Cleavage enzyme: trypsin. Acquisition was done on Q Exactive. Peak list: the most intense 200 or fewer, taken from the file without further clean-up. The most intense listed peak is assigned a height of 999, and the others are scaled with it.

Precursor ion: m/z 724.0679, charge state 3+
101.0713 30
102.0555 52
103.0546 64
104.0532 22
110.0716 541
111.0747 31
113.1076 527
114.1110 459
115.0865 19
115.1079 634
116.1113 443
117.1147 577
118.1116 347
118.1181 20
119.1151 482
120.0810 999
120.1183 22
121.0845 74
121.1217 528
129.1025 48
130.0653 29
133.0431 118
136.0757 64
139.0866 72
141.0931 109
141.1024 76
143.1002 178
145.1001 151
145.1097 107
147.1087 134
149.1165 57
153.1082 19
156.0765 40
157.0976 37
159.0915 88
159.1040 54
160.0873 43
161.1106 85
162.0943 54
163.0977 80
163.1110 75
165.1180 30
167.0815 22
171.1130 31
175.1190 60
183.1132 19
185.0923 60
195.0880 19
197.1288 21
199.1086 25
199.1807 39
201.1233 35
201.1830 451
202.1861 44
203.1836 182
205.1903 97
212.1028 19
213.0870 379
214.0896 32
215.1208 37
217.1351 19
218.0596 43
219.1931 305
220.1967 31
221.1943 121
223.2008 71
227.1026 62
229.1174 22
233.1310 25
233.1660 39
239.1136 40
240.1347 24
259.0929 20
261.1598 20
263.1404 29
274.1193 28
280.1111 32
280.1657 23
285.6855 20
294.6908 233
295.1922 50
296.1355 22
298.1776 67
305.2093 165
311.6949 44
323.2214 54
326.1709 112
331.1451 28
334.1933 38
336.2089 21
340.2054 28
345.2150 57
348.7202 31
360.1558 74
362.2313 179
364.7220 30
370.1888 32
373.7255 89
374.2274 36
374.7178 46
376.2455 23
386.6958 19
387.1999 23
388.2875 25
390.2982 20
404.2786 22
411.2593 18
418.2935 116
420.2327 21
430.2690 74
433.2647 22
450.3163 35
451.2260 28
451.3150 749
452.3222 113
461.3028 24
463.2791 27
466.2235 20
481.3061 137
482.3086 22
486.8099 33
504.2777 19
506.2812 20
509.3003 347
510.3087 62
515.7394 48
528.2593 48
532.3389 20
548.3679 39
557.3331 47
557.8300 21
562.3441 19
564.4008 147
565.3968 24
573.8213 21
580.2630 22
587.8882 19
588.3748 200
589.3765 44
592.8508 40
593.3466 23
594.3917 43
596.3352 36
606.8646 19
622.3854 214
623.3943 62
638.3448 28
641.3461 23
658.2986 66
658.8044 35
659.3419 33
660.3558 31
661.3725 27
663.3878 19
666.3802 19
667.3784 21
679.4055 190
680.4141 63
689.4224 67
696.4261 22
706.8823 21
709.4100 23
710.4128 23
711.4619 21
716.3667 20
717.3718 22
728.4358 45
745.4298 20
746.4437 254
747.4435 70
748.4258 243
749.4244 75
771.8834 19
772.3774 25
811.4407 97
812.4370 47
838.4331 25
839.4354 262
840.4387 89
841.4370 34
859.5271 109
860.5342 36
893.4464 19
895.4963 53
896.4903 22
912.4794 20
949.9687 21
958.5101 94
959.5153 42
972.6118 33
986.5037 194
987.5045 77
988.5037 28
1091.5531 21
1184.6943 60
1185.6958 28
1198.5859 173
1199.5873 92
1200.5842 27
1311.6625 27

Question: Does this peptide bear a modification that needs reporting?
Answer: Yes: an iTRAQ 8-plex tag on the N-terminus, carbamidomethylation on C5 and an iTRAQ 8-plex tag on K14.

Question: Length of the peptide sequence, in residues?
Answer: Residue count: 14.

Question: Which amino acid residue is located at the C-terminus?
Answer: K = lysine.

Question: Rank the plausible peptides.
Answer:
1. [iTRAQ8plex]-GFLGC[Carbamidomethyl]FPDIIGTHK[iTRAQ8plex] | 0.99

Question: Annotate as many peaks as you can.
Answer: 451.3150: y1; 588.3748: y2; 294.6908: y2++; 689.4224: y3; 345.2150: y3++; 746.4437: y4; 373.7255: y4++; 859.5271: y5; 430.2690: y5++; 972.6118: y6; 486.8099: y6++; 1184.6943: y8; 592.8508: y8++; 666.3802: y9++; 362.2313: b1; 509.3003: b2; 622.3854: b3; 679.4055: b4; 839.4354: b5; 986.5037: b6; 1198.5859: b8; 1311.6625: b9; 336.2089: y3-H2O++; 728.4358: y4-H2O; 364.7220: y4-H2O++; 481.3061: a2; 594.3917: a3; 811.4407: a5; 958.5101: a6; 171.1130: internal-LG; 185.0923: internal-PD-CO; 201.1233: internal-DI-CO; 213.0870: internal-PD; 218.0596: internal-GC[Carbamidomethyl]; 229.1174: internal-DI; 233.1660: internal-FL-CO; 239.1136: internal-TH; 261.1598: internal-FL; 296.1355: internal-GTH; 326.1709: internal-PDI; 331.1451: internal-LGC[Carbamidomethyl]; 360.1558: internal-FPD; 110.0716: H immonium; 133.0431: C(cam) immonium; 305.2093: intact tag; 113.1076: reporter; 114.1110: reporter; 115.1079: reporter; 116.1113: reporter; 117.1147: reporter; 118.1116: reporter; 118.1181: reporter; 119.1151: reporter; 120.1183: reporter; 121.1217: reporter; 111.0747: H immonium iso1; 214.0896: internal-PD iso1; 295.1922: y2++ iso1; 374.2274: y4++ iso1; 452.3222: y1 iso1; 482.3086: a2 iso1; 510.3087: b2 iso1; 589.3765: y2 iso1; 623.3943: b3 iso1; 680.4141: b4 iso1; 747.4435: y4 iso1; 812.4370: a5 iso1; 840.4387: b5 iso1; 841.4370: b5 iso2; 860.5342: y5 iso1; 959.5153: a6 iso1; 987.5045: b6 iso1; 988.5037: b6 iso2; 1185.6958: y8 iso1; 1199.5873: b8 iso1; 1200.5842: b8 iso2

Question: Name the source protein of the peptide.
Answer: Sorting nexin-9 (SNX9, Q9Y5X1), residues 498 to 511.

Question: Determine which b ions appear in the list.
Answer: b1, b2, b3, b4, b5, b6, b8 and b9.

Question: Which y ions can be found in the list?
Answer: y1, y2, y3, y4, y5, y6, y8 and y9.

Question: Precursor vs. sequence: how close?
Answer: The mass error is -2.2 ppm, as the calculated m/z is 724.0695.